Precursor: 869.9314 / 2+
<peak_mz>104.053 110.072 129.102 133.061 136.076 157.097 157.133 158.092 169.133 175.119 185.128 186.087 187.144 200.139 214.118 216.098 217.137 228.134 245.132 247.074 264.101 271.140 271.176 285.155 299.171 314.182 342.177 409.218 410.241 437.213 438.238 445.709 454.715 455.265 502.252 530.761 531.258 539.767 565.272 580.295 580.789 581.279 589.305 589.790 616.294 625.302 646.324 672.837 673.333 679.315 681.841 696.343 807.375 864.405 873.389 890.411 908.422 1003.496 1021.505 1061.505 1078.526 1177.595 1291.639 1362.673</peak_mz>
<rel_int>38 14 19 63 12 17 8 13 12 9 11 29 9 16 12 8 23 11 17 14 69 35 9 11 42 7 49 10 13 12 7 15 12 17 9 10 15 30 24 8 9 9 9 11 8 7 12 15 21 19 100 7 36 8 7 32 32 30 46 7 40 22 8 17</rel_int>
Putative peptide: LADHQNQTIGVNALMN (confidence 99%)
Modifications: none; Formula: C72H119N23O25S; Precursor mass error: +0.8 ppm; Intensity explained: 85%; Bonds covered: 13 of 15; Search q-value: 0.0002; Protein: Aluminum tubes, isoform G (alt, Q960Y8); Location: 293-308; Precursor neutral mass: 1737.848 Da; Cleavage: one end was not made by the enzyme; Stretches of unproven order: L1-A2, D3-H4
Fragment ions:
104.053: imm M
110.072: imm H
129.102: int GV-CO
133.061: y1
157.097: int GV
157.133: a2
158.092: int NA-CO
185.128: b2
186.087: int NA
214.118: int VN
217.137: int LM-CO
245.132: int LM
247.074: y2-NH3
264.101: y2
271.140: int GVN
285.155: int VNA
299.171: int NAL
342.177: int GVNA
409.218: a4
437.213: b4
445.709: b8-H2O^2
454.715: b8^2
502.252: b9-H2O^2
530.761: b10-H2O^2
531.258: b10-NH3^2
539.767: b10^2
565.272: b5
580.295: b11-H2O^2
580.789: b11-NH3^2
589.305: b11^2
646.324: b12^2
672.837: b13-H2O^2
673.333: b13-NH3^2
679.315: b6
681.841: b13^2
807.375: b7
890.411: b8-H2O
908.422: b8
1003.496: b9-H2O
1021.505: b9
1061.505: b10-NH3
1078.526: b10
1177.595: b11
1291.639: b12
1362.673: b13

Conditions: The sample under study is from Drosophila melanogaster. Enzyme used for proteolysis: trypsin. Peptides were fragmented with HCD and the spectra were recorded on Q Exactive.